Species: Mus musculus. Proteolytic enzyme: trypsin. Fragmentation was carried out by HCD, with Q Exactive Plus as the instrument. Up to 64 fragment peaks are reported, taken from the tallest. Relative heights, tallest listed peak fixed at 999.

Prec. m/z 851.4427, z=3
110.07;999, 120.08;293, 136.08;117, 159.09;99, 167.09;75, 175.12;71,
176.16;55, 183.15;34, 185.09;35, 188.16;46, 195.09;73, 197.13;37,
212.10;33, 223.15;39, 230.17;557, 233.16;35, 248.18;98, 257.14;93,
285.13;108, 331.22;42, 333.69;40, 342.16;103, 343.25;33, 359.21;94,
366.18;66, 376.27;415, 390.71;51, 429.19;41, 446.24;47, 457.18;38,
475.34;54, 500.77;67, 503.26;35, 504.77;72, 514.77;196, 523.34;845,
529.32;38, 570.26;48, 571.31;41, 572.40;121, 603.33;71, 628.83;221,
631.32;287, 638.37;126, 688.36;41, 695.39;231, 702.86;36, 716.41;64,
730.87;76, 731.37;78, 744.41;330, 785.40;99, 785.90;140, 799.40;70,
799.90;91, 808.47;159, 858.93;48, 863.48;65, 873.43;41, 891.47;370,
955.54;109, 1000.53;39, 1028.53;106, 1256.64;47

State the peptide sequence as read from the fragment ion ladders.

The precursor ion at m/z 851.4427 carries charge 3+, so its neutral mass is 2551.306 Da.

Take water plus a proton (19.018) as the start and read the y series from the C-terminus:
y1 376.27: +357.25 = K(+229.16)
y2 523.34: +147.07 = F
y3 638.37: +115.03 = perhaps D
y4 695.39: +57.02 = G
y5 808.47: +113.08 = L/I
y6 955.54: +147.07 = F
End of the y ladder to MH+: 1596.77 = a stretch that the mass alone does not identify

b-ion ladder, read starting at the N-terminus, from a single proton (1.007):
b1 359.21: +358.20 = E with the terminal +229.16
b2 446.24: +87.03 = S
b3 503.26: +57.02 = G
b4 631.32: +128.06 = Q
b5 744.41: +113.09 = L/I
b6 891.47: +147.06 = F
b7 1028.53: +137.06 = H
b9 1256.64: +228.11 = possibly D + L/I, or E + V, or M + P (order not shown)

Joining the ladders at b 1256.64 and y 955.54: 341.14 = a stretch that the mass alone does not identify

Together the steps give [TMT6plex]-ESGQLFH<228.11><341.14>FLG<115.03>FK[TMT6plex], with each open stretch written as its mass. Mass does not tell L from I, so L stands for either.

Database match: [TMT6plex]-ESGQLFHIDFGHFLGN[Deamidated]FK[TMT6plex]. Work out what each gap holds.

ID accounts for the 228.11 gap (calc. 228.111).
FGH accounts for the 341.14 gap (calc. 341.149).
N[Deamidated] accounts for the 115.03 gap (calc. 115.027).
Calculated mass 2551.327 Da; observed 2551.306 Da.

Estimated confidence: very high
Annotated peaks: 376.27 [y_1+], 523.34 [y_2+], 638.37 [y_3+], 695.39 [y_4+], 808.47 [y_5+], 955.54 [y_6+], 359.21 [b_1+], 446.24 [b_2+], 503.26 [b_3+], 631.32 [b_4+], 744.41 [b_5+], 891.47 [b_6+], 1028.53 [b_7+], 514.77 [b_7++], 571.31 [b_8++], 1256.64 [b_9+], 628.83 [b_9++], 730.87 [b_11++], 799.40 [b_12++], 331.22 [a_1+], 603.33 [a_4+], 716.41 [a_5+], 863.48 [a_6+], 1000.53 [a_7+], 167.09 [internal GH-CO], 195.09 [internal GH], 257.14 [internal FH-CO], 285.13 [internal FH], 342.16 [internal FGH], 366.18 [internal HID], 457.18 [internal DFGH], 110.07 [Imm-H], 120.08 [Imm-F], 230.17 [intact tag], 731.37 [b_11++ M+1], 799.90 [b_12++ M+1]